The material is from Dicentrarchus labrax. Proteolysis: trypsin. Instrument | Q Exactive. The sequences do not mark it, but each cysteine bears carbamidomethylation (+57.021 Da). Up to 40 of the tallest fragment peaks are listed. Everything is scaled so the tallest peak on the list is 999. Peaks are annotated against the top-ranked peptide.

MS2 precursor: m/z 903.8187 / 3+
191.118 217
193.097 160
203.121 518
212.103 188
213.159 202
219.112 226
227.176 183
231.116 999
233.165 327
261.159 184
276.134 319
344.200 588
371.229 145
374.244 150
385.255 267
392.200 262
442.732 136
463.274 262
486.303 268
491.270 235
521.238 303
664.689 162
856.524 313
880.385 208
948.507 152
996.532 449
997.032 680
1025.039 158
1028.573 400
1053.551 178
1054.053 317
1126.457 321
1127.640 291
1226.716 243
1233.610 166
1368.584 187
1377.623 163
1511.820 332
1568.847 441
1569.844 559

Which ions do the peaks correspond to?
m/z 385.26: y(3)+
m/z 486.30: y(4)+
m/z 856.52: y(7)+
m/z 1028.57: y(9)+
m/z 1127.64: y(10)+
m/z 1226.72: y(11)+
m/z 1511.82: y(14)+
m/z 1568.85: y(15)+
m/z 996.53: y(19)++
m/z 1025.04: y(20)++
m/z 1053.55: y(21)++
m/z 231.12: b(2)+
m/z 344.20: b(3)+
m/z 491.27: b(4)+
m/z 203.12: a(2)+
m/z 463.27: a(4)+
m/z 212.10: int. GGP
m/z 233.17: int. LF-CO
m/z 261.16: int. LF
m/z 371.23: int. ELK
m/z 374.24: int. LFI
m/z 392.20: int. MLF
m/z 997.03: y(19)++ isotope
m/z 1054.05: y(21)++ isotope
m/z 1569.84: y(15)+ isotope

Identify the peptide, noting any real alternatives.
1. VMLFIGGPPTQGPGMVVGDELKTPIR 0.99
Probable second peptide in the scan: AFGYEIDMMEVGMEGK (2+), giving b(2)+ 219.11, b(3)+ 276.13, y(5)+ 521.24, y(8)+ 880.39, y(10)+ 1126.46, y(12)+ 1368.58